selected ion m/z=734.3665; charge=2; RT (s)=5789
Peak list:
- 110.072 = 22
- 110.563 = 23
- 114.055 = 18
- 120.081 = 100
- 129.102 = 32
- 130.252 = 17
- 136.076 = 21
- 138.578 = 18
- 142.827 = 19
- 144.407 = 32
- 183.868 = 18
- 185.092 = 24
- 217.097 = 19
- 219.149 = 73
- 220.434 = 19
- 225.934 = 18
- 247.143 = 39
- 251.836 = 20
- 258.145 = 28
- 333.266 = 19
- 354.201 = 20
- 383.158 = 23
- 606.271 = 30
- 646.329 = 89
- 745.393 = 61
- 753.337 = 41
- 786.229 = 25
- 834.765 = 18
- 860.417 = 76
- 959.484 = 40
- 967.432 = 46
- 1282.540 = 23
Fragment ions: 646.329 = y(7); 745.393 = y(8); 860.417 = y(9); 959.484 = y(10); 247.143 = b(2); 219.149 = a(2); 120.081 = imm F
Assignment: VFFDVDVGGQTAGR (0.90)
Calculated monoisotopic mass: 1466.7154 Da; Cleavages seen: 5 of 13; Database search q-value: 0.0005; Taxon: Sparus aurata; Observed mass: 1466.718 Da; Residues whose order the peaks leave open: V1-F2, F3-D4, G8-R14

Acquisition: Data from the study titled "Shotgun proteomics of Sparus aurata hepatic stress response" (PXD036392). Species sampled: Sparus aurata. Digestion protease: trypsin. Data were collected on Q Exactive.